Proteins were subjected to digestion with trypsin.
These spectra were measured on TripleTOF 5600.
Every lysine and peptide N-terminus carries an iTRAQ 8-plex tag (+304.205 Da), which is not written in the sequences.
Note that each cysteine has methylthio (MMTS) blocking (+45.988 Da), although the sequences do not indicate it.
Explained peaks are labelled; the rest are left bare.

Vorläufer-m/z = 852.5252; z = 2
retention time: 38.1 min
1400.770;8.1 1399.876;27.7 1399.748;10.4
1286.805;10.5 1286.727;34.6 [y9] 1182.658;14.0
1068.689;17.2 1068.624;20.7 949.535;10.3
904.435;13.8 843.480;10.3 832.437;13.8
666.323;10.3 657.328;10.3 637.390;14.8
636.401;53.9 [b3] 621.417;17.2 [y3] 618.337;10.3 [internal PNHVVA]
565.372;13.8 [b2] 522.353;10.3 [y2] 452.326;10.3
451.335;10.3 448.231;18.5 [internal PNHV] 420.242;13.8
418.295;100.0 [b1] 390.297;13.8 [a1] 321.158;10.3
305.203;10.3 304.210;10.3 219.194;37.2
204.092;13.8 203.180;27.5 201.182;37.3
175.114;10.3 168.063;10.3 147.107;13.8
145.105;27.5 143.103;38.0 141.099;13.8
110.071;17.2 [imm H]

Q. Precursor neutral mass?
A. 1703.036 Da, obtained as 2 × (m/z − 1.00728).

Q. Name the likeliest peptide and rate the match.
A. IFAPNHVVAK (prob. 95%)

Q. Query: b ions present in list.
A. b1, b2 and b3.